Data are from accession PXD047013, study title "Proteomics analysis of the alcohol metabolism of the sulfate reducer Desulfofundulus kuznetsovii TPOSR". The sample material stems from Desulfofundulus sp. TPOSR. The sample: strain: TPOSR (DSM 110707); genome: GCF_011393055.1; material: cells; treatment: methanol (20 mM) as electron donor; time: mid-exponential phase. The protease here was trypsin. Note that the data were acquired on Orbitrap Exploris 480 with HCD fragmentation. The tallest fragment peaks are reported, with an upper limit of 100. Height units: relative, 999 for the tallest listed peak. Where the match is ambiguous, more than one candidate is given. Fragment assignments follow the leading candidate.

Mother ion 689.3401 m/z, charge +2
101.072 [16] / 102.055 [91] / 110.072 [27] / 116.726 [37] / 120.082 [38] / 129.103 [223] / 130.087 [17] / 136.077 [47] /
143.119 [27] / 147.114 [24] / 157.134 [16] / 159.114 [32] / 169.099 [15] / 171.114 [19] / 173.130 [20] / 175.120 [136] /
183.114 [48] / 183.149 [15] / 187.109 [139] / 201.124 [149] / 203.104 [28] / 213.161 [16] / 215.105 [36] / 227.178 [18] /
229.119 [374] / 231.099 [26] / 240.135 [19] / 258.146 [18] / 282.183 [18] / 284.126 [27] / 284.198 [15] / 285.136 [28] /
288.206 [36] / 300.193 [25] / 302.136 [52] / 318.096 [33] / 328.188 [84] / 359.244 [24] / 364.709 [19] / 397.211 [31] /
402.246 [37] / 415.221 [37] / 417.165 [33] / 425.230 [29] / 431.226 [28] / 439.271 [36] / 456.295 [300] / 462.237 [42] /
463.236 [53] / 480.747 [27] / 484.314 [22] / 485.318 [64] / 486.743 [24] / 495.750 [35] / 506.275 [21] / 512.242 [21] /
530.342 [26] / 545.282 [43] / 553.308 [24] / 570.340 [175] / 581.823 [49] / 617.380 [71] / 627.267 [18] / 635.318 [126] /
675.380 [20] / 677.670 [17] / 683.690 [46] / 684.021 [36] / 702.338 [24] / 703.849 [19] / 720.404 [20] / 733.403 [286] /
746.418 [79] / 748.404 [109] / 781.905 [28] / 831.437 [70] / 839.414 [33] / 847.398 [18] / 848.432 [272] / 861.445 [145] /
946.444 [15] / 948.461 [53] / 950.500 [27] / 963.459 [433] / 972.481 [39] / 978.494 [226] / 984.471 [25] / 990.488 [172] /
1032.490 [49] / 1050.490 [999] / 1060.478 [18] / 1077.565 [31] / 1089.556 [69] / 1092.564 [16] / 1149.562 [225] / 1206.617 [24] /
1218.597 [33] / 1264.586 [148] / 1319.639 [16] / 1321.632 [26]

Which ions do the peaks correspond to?
175.12 → y_1 +R
288.21 → y_2 +I
359.24 → y_3 +A
456.30 → y_4 +P
570.34 → y_5 +N
733.40 → y_6 +Y
848.43 → y_7 +D
963.46 → y_8 +D
1050.49 → y_9 +S
1149.56 → y_10 +V
1264.59 → y_11 +D
229.12 → b_2 +LD
328.19 → b_3 +V
415.22 → b_4 +S
439.27 → y_4-NH3
553.31 → y_5-NH3
1032.49 → y_9-H2O
397.21 → b_4-H2O
512.24 → b_5-H2O
627.27 → b_6-H2O
201.12 → a_2
300.19 → a_3
159.11 → int. VS-CO
169.10 → int. PA
187.11 → int. VS
215.11 → int. DV
282.18 → int. PAI
284.13 → int. DVS-H2O
302.14 → int. DVS
318.10 → int. SDD
417.17 → int. DVSD
136.08 → immonium Y

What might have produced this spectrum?
LDVSDDYNPAIR (99%)
Probable co-eluting peptide: SRIYEISEVEDESKNLR [z=3] - y_3 402.25, y_4 530.34, y_5 617.38, y_6 746.42, y_7 861.45, b_8 978.49, y_8 990.49, b_9 1077.57, y_9 1089.56, y_10 1218.60, b_11 1321.63